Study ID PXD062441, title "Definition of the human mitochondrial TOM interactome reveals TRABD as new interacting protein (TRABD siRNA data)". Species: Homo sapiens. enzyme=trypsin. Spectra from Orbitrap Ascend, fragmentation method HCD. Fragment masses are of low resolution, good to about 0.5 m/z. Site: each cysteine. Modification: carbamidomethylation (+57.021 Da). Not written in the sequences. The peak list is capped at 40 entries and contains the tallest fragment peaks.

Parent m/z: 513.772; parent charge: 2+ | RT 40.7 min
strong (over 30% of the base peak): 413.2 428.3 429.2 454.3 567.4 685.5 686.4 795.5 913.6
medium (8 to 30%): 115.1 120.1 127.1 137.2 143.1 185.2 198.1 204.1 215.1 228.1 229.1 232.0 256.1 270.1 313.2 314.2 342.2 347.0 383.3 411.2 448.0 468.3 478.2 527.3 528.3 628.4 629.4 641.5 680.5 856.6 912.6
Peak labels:
270.1  y2 +DK(+8)
383.3  y3 +I
454.3  y4 +A
567.4  y5 +L
680.5  y6 +I
795.5  y7 +D
478.2  y8^2 +C
232.0  b2 +AC
347.0  b3 +D
137.2  y1-H2O
204.1  a2
Candidate sequences:
1) ACDILAIDK(+8) (99%)
Modifications: a heavy SILAC label on K9; Elemental formula: C37[13C]6H75N9[15N]2O15S; Calculated mass: 1025.5307 Da; Share of listed intensity explained: 30%; Bonds covered: 7 of 8; Protein match: DNA fragmentation factor subunit alpha (DFFA, O00273); Residues: 46-54; Residues whose order the peaks leave open: D8-K9